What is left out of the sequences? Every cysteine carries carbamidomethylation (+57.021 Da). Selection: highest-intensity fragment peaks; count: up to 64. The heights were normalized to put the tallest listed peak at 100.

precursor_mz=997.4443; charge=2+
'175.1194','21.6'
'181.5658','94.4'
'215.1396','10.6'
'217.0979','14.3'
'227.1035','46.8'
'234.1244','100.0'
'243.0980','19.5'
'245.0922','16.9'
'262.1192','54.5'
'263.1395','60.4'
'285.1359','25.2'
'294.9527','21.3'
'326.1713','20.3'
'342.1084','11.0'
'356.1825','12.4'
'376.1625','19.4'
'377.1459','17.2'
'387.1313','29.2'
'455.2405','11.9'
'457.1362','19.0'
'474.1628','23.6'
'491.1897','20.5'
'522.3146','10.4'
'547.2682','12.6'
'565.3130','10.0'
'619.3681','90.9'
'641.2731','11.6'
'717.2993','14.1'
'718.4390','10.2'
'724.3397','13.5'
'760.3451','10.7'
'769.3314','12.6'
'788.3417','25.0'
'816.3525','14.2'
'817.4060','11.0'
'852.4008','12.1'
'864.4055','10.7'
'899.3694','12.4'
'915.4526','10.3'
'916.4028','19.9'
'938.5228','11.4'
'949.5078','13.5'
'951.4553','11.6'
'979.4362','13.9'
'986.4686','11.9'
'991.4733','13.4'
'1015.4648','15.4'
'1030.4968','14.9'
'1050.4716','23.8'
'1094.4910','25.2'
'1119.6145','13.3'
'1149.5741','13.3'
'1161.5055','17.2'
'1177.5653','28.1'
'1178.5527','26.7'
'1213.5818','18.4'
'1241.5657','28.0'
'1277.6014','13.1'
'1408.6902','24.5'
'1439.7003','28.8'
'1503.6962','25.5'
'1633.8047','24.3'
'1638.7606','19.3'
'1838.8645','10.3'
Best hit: NFNDPEVQADM[Oxidation]K[Acetyl]HFPF (confidence 0.99)
Modified residues: oxidation on M11 and acetylation on K12
Calculated mass: 1992.8676 Da
Error: +3.2 ppm
Intensity explained: 36%
Cleavages seen: 10 of 15
From protein: Heat shock protein SSA1 (SSA1, P10591)
Protein's organism: Saccharomyces cerevisiae
Observed mass: 1992.874 Da
Cleavage: one end was not made by the enzyme
Residues whose order the peaks leave open: N1-F2, P5-E6, M11-K12, H13-F14, P15-F16
Peak labels: {"a2": 234.1244, "b2-NH3": 245.0922, "b2": 262.1192, "y2": 263.1395, "internal-PEV": 326.1713, "b3": 376.1625, "internal-FND": 377.1459, "internal-K[Acetyl]HF": 455.2405, "b4-NH3": 474.1628, "b4": 491.1897, "y4": 547.2682, "b7": 816.3525, "y6": 864.4055, "y7": 979.4362, "y8-CH4SO": 986.4686, "y8": 1050.4716, "y9-NH3": 1161.5055, "y10": 1277.6014, "y12-CH4SO": 1439.7003, "y12": 1503.6962}

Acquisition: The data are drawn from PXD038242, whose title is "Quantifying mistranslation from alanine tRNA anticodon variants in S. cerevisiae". organism=Saccharomyces cerevisiae. Enzyme: trypsin. Recorded with HCD fragmentation (instrument: Orbitrap Eclipse).